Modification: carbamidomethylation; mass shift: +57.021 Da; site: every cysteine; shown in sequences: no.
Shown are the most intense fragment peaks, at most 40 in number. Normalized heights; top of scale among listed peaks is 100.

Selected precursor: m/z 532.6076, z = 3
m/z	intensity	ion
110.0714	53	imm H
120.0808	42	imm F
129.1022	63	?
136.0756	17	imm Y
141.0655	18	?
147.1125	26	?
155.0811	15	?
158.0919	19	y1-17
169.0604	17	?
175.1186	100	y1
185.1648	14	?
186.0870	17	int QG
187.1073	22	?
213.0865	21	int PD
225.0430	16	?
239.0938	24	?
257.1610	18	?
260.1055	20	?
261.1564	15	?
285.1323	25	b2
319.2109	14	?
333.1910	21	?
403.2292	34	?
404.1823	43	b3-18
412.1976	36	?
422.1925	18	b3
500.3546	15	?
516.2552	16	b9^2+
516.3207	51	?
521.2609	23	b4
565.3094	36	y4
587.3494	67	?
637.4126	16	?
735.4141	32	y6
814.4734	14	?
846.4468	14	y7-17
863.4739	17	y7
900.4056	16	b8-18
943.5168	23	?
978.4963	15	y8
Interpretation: HFHVPDQGINIYR
Posterior probability: 99%
Other contenders: none in contention
Modifications: none
Error: +0.3 ppm
Intensity explained: 49%
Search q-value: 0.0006
Precursor neutral mass: 1594.801 Da

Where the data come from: Taxonomy: Sus scrofa domesticus. Sample details: material: heart tissue (left ventricle); treatment: control (normobaric ventilation); extract: Triton X-100 soluble supernatant. For digestion, trypsin was used. The mass spectrometer used was Q Exactive, with HCD as the fragmentation method.